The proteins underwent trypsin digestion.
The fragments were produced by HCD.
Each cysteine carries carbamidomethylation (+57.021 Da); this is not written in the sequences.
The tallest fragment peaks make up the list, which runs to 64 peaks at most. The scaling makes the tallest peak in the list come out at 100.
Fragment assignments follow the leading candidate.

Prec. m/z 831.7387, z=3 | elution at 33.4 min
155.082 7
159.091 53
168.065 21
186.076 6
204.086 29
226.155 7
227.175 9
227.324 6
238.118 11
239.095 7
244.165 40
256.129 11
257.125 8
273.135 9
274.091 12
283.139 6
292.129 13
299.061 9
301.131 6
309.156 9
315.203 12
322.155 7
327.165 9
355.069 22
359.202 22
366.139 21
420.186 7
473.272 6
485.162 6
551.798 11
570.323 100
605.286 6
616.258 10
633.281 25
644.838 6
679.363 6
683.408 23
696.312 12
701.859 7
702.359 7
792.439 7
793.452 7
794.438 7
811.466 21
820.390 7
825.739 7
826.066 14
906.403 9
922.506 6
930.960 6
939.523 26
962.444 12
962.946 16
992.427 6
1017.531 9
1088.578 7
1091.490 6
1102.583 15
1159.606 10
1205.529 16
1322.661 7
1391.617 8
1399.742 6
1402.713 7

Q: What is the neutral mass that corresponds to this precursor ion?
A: It comes to 2492.194 Da, via (m/z − 1.00728) × 3.

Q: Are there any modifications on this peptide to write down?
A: The answer is no.

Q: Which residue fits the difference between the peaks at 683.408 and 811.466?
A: With a residue mass of 128.059, glutamine (Q) matches the gap of 128.058.

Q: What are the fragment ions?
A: 244.165 (y2), 315.203 (y3), 473.272 (y5), 570.323 (y6), 683.408 (y7), 811.466 (y8), 939.523 (y9), 1102.583 (y10), 551.798 (y10²⁺), 644.838 (y11²⁺), 1402.713 (y12), 701.859 (y12²⁺), 930.960 (y17²⁺), 633.281 (b7), 992.427 (b11), 1091.490 (b12), 1205.529 (b13), 1391.617 (b14), 226.155 (y2-H2O), 793.452 (y8-H2O), 794.438 (y8-NH3), 922.506 (y9-NH3), 616.258 (b7-NH3), 605.286 (a7), 825.739 (precursor-H2O³⁺), 826.066 (precursor-NH3³⁺), 155.082 (int PG), 238.118 (int PGT-H2O), 256.129 (int PGT), 257.125 (int QQ), 273.135 (int NW-CO), 292.129 (int YQ), 301.131 (int NW), 327.165 (int PGTA), 420.186 (int YQQ), 159.091 (imm. W), 702.359 (y12²⁺ M+1)

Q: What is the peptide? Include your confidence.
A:
* SGSSSNIGSNTVNWYQQLPGTAPK: 0.99

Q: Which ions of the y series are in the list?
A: y2, y3, y5, y6, y7, y8, y9, y10, y11, y12 and y17.